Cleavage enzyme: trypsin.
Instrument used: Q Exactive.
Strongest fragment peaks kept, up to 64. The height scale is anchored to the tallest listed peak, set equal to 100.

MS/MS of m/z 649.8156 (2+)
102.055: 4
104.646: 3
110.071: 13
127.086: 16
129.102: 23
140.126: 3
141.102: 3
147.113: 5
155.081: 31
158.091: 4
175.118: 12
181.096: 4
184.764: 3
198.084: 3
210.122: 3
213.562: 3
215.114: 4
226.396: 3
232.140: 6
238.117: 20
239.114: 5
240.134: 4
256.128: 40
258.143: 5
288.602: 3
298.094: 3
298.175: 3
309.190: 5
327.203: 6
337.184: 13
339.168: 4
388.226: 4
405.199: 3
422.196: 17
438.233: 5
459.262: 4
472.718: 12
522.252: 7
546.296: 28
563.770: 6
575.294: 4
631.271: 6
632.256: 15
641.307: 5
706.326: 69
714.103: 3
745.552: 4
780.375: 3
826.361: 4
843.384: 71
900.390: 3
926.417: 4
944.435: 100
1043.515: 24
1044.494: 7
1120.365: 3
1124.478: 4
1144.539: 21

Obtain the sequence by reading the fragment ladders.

Precursor m/z 649.8156 at 2+ works out to 1297.617 Da neutral mass.

Here is the y series, read from the C-terminus and starting from water plus a proton (19.018):
y1 175.118: +156.100 = R
y2 232.140: +57.022 = G
y? 388.226: +156.086 = a gap (could be R, or G + V, in either order)
y? 459.262: +71.036 = A
y? 546.296: +87.034 = S
y? 706.326: +160.030 = C(+57.02)
y? 843.384: +137.058 = H
y? 944.435: +101.051 = T
y? 1144.539: +200.104 = a gap (could be L/I + S, or T + V, in either order)
Last y ion to MH+: 154.08 = a gap (could be G + P, in either order)

Series: b; read from: N-terminus; start: a proton (1.007):
b2 155.081: +154.074 = a gap (could be G + P, in either order)
b3 256.128: +101.047 = T

Joining the ladders at b 256.128 and y 944.435: 99.07 = V

Sequence with mass gaps: [gap 154.074]TVTHC[Carbamidomethyl]SA[gap 156.086]GR.

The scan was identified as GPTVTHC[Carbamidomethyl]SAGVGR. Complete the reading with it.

- GP: calculated 154.074, observed 154.074
- GV: calculated 156.090, observed 156.086
Its calculated mass is 1297.620 Da, and the precursor gives 1297.617.

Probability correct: 99%
Identified fragments:
mz,ion
175.118,y1
232.140,y2
388.226,y4
459.262,y5
546.296,y6
706.326,y7
843.384,y8
422.196,y8++
944.435,y9
472.718,y9++
522.252,y10++
1144.539,y11
155.081,b2
256.128,b3
158.091,y1-NH3
215.114,y2-NH3
826.361,y8-NH3
926.417,y9-H2O
563.770,y11-H2O++
238.117,b3-H2O
337.184,b4-H2O
438.233,b5-H2O
575.294,b6-H2O
127.086,a2
641.307,p-NH3++
239.114,int TH
298.094,int HC[Carbamidomethyl]
298.175,int PTV
110.071,Imm-H